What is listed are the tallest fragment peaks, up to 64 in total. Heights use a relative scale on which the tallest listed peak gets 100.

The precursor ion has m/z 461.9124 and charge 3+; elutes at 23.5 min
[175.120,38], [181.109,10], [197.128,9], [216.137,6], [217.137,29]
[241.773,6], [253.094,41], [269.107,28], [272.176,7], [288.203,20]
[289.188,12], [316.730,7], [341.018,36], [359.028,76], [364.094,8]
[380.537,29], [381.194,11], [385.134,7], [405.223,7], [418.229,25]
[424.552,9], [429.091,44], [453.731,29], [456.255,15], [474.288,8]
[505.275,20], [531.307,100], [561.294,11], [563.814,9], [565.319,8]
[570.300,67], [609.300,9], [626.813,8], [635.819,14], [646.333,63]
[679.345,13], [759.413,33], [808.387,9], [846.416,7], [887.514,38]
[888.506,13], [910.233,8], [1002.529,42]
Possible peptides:
#1 LMHDKLDGWLR - 0.99
Precursor mass error: +1.8 ppm; Matched intensity: 58%; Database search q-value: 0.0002; Protein match: Mitochondria-eating protein (SPATA18, M3Y2V6); Protein positions: 16-26
Peak annotations: 175.12: y1 | 288.20: y2 | 474.29: y3 | 531.31: y4 | 646.33: y5 | 759.41: y6 | 887.51: y7 | 1002.53: y8 | 570.30: y9++ | 380.54: y9+++ | 635.82: y10++ | 561.29: y9-H2O++ | 626.81: y10-H2O++ | 217.14: a2 | 253.09: internal HD | 269.11: internal MH

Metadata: The biological material was derived from Mustela nigripes. Experimental condition: material: semen (pooled by diet group); method: C18 nanoLC 60 min, Orbitrap Exploris 480, data-dependent acquisition. The digesting enzyme was trypsin.